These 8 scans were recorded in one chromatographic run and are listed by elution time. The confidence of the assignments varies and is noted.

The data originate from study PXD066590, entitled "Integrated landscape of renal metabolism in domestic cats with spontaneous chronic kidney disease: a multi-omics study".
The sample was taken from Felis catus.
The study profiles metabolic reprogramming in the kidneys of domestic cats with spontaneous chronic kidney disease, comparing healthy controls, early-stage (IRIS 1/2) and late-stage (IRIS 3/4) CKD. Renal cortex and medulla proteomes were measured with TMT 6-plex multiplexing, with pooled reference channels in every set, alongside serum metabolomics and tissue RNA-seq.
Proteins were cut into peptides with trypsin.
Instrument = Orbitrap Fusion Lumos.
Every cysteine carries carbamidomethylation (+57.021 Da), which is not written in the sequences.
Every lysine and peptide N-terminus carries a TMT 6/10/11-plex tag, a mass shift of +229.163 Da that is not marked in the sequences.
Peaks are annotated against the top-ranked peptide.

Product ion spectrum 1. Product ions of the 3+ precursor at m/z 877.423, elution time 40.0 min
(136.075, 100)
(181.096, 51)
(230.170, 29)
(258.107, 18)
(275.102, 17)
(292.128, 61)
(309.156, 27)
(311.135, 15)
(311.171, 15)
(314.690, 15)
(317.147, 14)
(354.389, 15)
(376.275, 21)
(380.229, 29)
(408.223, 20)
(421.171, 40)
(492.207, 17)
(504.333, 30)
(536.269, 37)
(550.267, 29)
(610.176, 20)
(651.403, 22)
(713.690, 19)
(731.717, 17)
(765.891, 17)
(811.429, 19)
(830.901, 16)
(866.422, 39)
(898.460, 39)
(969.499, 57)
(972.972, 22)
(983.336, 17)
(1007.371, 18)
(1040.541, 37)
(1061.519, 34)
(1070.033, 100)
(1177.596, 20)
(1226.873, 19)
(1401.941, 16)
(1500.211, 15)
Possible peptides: no reliable match
Neutral mass: 2629.247 Da

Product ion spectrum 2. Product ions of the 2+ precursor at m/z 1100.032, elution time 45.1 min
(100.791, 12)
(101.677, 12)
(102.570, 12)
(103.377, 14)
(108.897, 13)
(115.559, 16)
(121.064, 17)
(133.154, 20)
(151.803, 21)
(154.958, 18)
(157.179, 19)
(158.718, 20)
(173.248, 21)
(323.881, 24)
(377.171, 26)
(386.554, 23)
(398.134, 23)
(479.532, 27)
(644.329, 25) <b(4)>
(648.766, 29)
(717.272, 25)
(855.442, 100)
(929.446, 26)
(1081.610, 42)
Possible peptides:
1. NGDQEVCAQYWGEGK - 60%
Neutral mass: 2198.049 Da

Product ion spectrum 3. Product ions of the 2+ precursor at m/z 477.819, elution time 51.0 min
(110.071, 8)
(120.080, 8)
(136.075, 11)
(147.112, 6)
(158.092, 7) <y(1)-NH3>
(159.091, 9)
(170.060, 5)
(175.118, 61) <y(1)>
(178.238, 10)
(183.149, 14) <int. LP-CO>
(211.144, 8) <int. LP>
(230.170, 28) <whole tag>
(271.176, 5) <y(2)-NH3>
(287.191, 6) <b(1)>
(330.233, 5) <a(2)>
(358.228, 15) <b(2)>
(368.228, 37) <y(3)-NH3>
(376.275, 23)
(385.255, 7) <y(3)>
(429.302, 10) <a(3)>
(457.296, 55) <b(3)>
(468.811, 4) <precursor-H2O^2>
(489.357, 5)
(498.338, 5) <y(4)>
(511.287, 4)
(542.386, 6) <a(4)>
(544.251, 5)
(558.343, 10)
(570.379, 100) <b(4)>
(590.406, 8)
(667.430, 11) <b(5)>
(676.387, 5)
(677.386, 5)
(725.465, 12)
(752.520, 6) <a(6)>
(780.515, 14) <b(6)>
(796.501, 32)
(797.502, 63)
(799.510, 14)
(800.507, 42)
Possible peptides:
1. GAVLPIR - 85%
Modified residues: only the fixed ones; Chemical formula: C41[13C]4H80N11[15N]O10; Calculated mass: 953.6225 Da; Bonds covered: 6 of 6; Species: Felis catus; Neutral mass: 953.623 Da

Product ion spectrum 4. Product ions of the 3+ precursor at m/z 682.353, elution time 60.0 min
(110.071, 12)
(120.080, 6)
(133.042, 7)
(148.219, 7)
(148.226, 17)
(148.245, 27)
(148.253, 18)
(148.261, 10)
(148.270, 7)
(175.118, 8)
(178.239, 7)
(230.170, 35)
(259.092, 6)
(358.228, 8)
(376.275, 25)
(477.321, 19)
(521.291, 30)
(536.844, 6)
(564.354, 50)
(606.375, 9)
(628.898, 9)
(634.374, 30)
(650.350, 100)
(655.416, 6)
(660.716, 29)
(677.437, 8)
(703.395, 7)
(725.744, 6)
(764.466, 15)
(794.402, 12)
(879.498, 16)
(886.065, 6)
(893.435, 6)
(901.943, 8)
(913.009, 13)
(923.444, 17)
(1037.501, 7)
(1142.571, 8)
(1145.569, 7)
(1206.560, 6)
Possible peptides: unidentified
Neutral mass: 2044.037 Da

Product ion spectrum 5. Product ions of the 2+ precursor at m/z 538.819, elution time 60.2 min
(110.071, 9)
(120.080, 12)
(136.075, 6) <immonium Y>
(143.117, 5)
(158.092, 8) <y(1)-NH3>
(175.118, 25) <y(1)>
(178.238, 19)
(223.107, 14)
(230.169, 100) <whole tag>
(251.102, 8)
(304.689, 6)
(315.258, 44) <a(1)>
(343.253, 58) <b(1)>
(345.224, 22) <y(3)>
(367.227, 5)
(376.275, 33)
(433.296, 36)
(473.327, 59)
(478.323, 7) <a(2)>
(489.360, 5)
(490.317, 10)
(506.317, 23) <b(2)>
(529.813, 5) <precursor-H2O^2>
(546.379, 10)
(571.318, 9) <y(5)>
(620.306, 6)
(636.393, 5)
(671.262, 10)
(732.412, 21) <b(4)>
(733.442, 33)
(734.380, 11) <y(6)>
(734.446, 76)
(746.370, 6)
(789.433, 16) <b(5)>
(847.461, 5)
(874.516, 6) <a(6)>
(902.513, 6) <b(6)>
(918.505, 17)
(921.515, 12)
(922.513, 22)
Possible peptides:
1. LYPEGLR - 75%
Neutral mass: 1075.623 Da

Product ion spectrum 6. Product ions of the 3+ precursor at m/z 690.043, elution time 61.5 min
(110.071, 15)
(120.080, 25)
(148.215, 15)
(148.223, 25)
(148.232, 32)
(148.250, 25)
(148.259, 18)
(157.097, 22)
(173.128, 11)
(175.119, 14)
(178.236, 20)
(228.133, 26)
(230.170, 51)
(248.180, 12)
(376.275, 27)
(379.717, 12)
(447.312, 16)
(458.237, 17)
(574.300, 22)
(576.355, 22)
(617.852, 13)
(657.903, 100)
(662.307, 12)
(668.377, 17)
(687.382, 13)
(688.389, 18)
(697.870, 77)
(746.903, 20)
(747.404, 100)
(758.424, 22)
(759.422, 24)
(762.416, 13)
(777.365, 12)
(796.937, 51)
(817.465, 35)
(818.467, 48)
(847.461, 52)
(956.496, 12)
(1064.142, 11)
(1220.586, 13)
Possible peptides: not identified
Neutral mass: 2067.107 Da

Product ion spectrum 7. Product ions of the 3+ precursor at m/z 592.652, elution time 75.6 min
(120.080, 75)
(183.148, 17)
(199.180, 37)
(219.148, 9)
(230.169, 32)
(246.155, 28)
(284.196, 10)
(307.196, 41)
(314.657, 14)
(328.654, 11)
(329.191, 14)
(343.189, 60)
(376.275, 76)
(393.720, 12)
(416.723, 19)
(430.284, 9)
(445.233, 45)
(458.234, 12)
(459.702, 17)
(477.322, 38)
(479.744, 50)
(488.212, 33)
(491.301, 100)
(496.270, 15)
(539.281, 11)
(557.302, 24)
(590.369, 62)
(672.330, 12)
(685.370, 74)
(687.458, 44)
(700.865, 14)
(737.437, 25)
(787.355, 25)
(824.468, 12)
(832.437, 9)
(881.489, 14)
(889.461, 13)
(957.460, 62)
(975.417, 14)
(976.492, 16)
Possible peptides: no peptide assigned
Neutral mass: 1774.934 Da

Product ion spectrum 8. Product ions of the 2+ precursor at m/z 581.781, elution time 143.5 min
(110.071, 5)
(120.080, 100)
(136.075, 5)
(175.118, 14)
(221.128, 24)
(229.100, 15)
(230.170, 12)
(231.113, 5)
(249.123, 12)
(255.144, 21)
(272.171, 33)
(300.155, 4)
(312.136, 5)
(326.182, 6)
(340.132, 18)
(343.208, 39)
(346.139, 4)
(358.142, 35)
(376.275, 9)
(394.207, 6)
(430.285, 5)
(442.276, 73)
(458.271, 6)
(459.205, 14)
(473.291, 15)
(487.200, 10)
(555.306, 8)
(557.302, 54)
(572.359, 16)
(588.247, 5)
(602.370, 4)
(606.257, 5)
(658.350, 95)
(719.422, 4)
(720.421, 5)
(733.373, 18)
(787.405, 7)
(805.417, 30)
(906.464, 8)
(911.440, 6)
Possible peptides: no confident match
Neutral mass: 1161.547 Da